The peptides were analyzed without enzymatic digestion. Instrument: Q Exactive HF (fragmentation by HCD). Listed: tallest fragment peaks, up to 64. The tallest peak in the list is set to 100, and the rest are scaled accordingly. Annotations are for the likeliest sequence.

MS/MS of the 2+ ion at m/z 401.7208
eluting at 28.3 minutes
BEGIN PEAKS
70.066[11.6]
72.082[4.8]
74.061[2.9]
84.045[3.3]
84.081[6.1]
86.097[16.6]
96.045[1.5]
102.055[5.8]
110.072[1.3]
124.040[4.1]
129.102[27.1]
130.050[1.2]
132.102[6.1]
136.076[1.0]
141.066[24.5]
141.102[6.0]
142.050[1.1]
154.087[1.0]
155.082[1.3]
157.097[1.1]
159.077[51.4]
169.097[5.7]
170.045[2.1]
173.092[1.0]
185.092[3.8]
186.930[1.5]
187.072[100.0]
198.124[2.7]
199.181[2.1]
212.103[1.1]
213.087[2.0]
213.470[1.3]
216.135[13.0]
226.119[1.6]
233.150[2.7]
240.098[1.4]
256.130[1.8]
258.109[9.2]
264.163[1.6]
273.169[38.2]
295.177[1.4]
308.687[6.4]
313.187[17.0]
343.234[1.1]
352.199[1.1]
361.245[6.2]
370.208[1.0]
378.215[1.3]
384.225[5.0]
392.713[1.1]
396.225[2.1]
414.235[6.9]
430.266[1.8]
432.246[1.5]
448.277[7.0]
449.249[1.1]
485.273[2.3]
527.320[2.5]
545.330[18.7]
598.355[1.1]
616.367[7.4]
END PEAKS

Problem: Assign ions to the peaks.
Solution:
y1	132.102
y2	233.150
y3	361.245
y4	448.277
y5	545.330
y5^2	273.169
y6	616.367
y6^2	308.687
b2	187.072
b3	258.109
y3-H2O	343.234
y4-H2O	430.266
y5-H2O	527.320
y5-H2O^2	264.163
y6-H2O	598.355
b3-H2O	240.098
a2	159.077
p-H2O^2	392.713
AP-CO internal	141.102
PS-CO internal	157.097
AP internal	169.097
PS internal	185.092
SK-H2O internal	198.124
SK internal	216.135
APS internal	256.130
PSK-H2O internal	295.177
PSK internal	313.187
APSK internal	384.225
PSKT internal	414.235
immonium P	70.066
immonium T	74.061
immonium E-H2O	84.045
immonium K-NH3	84.081
immonium L/I	86.097
immonium E	102.055

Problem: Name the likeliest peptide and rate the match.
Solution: GEAPSKTL
Estimated probability: 0.99